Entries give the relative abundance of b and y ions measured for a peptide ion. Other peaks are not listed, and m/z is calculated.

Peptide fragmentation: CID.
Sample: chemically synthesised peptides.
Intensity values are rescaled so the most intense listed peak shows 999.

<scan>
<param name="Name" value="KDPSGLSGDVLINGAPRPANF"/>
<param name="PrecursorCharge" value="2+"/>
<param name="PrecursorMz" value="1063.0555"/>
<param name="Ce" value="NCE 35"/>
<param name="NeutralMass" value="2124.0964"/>
<mz_values>941.4945 943.4744 701.3729 1268.7109 1169.6426 829.4315 1527.7914 1440.7594 857.4000 1182.6365 1424.7380 772.4100 956.4683 980.5160 1056.5585 1296.6794 923.4945 1383.7379 598.3195 685.3515 839.4496 1697.8970 1881.9817 712.8726 448.2191 999.0080 1069.5524 1640.8755 604.3202 742.3730 820.9414 849.4521 1353.7009 1677.8918 1784.9290 485.2354 585.3250 677.3541 892.9681 1997.0087</mz_values>
<intensity_values>999 649 579 420 390 320 320 230 220 180 160 100 100 90 90 90 70 70 60 60 60 60 60 50 40 30 30 30 20 20 20 20 20 20 20 10 10 10 10 10</intensity_values>
<ion>"y19²⁺" "y9" "y6" "y12" "y11" "y8" "y15" "y14" "b9" "b12" "b15" "y7" "b10" "b20²⁺" "y10" "b13" "b19²⁺" "y13" "b6" "b7" "b17²⁺" "y17" "y19" "b15²⁺" "y4" "y20²⁺" "b11" "y16" "y5" "b8" "y16²⁺" "y17²⁺" "b14" "b17" "y18" "b5" "y11²⁺" "b14²⁺" "y18²⁺" "y20"</ion>
</scan>

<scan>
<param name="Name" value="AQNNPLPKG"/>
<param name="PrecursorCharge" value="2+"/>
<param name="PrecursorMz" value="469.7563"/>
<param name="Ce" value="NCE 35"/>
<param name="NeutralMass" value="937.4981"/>
<mz_values>301.1870 638.3256 739.4097 511.3239 200.1030 428.1888 625.3668 434.2378 204.1343 414.2711 735.3784 314.1459 432.2403 370.2085 525.2416</mz_values>
<intensity_values>999 599 559 300 210 190 110 100 90 60 50 40 30 20 20</intensity_values>
<ion>"y3" "b6" "y7" "y5" "b2" "b4" "y6" "y8²⁺" "y2" "y4" "b7" "b3" "b8²⁺" "y7²⁺" "b5"</ion>
</scan>

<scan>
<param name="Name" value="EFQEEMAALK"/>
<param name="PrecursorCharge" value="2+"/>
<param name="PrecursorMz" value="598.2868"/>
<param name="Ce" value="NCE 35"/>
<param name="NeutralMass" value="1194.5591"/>
<mz_values>791.3968 533.3116 662.3542 402.2711 331.2340 919.4553 460.2313 260.1969 534.2195 663.2620 1049.4608 936.3768 794.3026 865.3397 277.1183 405.1768</mz_values>
<intensity_values>999 809 779 679 490 490 450 320 240 240 120 70 60 60 50 40</intensity_values>
<ion>"y7" "y5" "y6" "y4" "y3" "y8" "y8²⁺" "y2" "b4" "b5" "b9" "b8" "b6" "b7" "b2" "b3"</ion>
</scan>

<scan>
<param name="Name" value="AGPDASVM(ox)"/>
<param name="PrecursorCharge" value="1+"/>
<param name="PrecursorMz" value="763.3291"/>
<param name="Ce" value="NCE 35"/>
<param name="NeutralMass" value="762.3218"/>
<mz_values>598.2831 635.2705 499.2147 412.1827 341.1456 352.1537 423.1908 265.1216 692.2920</mz_values>
<intensity_values>999 764 353 294 255 176 176 59 59</intensity_values>
<ion>"b7" "y6" "b6" "b5" "b4" "y3" "y4" "y2" "y7"</ion>
</scan>

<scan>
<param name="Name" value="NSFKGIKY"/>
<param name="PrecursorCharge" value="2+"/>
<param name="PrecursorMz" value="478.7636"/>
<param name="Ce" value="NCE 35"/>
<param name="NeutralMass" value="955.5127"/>
<mz_values>647.3511 421.7422 310.1761 775.4461 755.4450 182.0812 349.1506 608.3766 202.0822 388.2267 378.2262 423.2602 842.4771 534.2671 304.6920</mz_values>
<intensity_values>999 649 589 549 519 450 360 340 240 220 160 80 80 70 40</intensity_values>
<ion>"b6" "y7²⁺" "y2" "b7" "y6" "y1" "b3" "y5" "b2" "b7²⁺" "y6²⁺" "y3" "y7" "b5" "y5²⁺"</ion>
</scan>

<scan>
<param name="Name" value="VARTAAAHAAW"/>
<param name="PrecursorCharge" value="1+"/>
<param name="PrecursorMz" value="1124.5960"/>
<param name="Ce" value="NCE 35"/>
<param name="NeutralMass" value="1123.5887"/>
<mz_values>920.5061 849.4689 778.4318 954.4904 641.3729 484.2303 798.3893 570.3358 499.2987 555.2674 626.3045 697.3416 1025.5276 428.2616</mz_values>
<intensity_values>999 425 250 250 175 125 125 100 75 75 50 50 50 25</intensity_values>
<ion>"b10" "b9" "b8" "y9" "b7" "y4" "y8" "b6" "b5" "y5" "y6" "y7" "y10" "b4"</ion>
</scan>

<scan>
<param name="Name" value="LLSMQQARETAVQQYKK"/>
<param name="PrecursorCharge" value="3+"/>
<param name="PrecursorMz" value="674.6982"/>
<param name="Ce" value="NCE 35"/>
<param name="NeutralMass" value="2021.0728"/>
<mz_values>898.4596 854.9436 789.4233 955.0016 725.3940 661.3647 793.4567 227.1754 529.2766 625.8462 694.3882 864.4938 874.4434 397.2320 483.2744 566.3297 573.3065 615.3190 938.4909 314.2074 432.7505 579.8004 728.8824 792.9117 1328.6991</mz_values>
<intensity_values>999 90 80 70 60 50 50 40 30 30 30 30 30 20 20 20 20 20 20 10 10 10 10 10 10</intensity_values>
<ion>"y15²⁺" "y14²⁺" "y13²⁺" "y16²⁺" "y12²⁺" "y11²⁺" "y6" "b2" "b9²⁺" "y10²⁺" "y5" "y7" "b15²⁺" "y6²⁺" "y8²⁺" "y4" "b5" "b11²⁺" "b16²⁺" "b3" "y7²⁺" "b10²⁺" "b13²⁺" "b14²⁺" "b12"</ion>
</scan>